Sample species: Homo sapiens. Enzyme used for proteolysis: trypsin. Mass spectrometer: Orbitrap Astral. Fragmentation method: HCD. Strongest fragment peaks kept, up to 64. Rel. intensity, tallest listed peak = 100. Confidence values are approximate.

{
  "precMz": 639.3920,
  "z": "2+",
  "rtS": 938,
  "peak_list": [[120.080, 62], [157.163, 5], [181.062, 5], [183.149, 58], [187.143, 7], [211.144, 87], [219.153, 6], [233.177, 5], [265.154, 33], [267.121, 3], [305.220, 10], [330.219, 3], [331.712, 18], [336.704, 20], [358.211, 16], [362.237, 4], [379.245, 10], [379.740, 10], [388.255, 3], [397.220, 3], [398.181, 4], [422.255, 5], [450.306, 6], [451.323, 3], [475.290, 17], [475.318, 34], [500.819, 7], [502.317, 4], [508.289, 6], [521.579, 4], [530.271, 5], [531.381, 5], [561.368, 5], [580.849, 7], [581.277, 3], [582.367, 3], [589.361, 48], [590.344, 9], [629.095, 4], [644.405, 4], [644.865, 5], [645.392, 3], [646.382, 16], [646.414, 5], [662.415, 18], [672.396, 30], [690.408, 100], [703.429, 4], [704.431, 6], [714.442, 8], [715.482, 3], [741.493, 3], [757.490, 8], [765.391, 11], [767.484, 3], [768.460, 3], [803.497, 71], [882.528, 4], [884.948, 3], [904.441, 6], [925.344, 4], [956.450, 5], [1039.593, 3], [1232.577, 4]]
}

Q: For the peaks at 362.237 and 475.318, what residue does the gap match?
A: The step is 113.081; leucine or isoleucine (L/I) has residue mass 113.084 and matches it.

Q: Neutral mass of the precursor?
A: Taking the proton mass 1.00728 off the m/z and then multiplying by 2 gives 1276.769 Da.

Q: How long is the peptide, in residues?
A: Number of residues: 9.

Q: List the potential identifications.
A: [TMTpro]-GLNTIPLFV (very strong)

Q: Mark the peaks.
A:
120.080,imm. F
183.149,internal IP-28
211.144,internal IP
265.154,y2
358.211,internal PLF
362.237,b1
475.290,y4
475.318,b2
561.368,a3
589.361,b3
662.415,a4
672.396,b4-18
690.408,b4
803.497,b5
882.528,b6-18

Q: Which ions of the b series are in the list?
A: b1, b2, b3, b4 and b5.